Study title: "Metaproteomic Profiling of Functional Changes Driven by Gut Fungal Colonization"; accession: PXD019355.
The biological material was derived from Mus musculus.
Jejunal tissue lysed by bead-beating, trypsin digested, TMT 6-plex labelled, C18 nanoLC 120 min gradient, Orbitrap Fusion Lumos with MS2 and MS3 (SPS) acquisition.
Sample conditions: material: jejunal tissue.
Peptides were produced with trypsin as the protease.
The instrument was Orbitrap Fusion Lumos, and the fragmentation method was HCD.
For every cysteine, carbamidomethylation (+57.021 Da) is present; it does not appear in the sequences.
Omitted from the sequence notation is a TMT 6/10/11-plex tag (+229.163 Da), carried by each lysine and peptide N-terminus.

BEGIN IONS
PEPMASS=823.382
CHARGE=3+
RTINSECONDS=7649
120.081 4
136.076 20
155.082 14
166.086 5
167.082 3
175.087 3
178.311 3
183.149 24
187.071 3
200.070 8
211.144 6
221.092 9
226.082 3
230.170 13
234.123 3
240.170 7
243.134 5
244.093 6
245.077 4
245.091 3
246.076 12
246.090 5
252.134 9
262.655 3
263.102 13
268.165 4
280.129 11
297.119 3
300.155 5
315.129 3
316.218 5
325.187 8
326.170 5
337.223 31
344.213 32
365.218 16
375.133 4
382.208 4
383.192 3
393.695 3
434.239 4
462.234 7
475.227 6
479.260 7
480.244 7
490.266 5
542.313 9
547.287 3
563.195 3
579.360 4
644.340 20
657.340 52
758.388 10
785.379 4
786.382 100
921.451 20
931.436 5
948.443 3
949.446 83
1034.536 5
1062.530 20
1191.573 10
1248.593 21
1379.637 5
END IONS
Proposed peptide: NPTDEYLEGMMNEAPGPINF
Confidence: 99%
Modified residues: only the fixed ones
Share of listed intensity explained: 82%
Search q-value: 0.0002
Organism: Mus musculus
Cleavage: one end was not made by the enzyme
Ions assigned: 120.081 imm. F, 136.076 imm. Y, 155.082 PG internal, 166.086 y_1, 183.149 PI-CO internal, 187.071 EG internal, 211.144 PI internal, 226.082 NE-H2O internal, 230.170 tag ion, 243.134 LE internal, 244.093 NE internal, 245.077 DE internal, 246.090 MN internal, 252.134 PGP internal, 263.102 y_2-NH3, 268.165 GPI internal, 280.129 y_2, 297.119 NEA-H2O internal, 300.155 LEG internal, 315.129 NEA internal, 316.218 a_1, 325.187 PIN internal, 344.213 b_1, 365.218 PGPI internal, 375.133 MNE internal, 382.208 GPIN internal, 479.260 PGPIN internal, 490.266 y_4, 542.313 b_3, 547.287 y_5, 644.340 y_6, 657.340 b_4, 758.388 a_5, 786.382 b_5, 921.451 a_6, 931.436 b_6-H2O, 949.446 b_6, 1034.536 a_7, 1062.530 b_7, 1191.573 b_8, 1248.593 b_9, 1379.637 b_10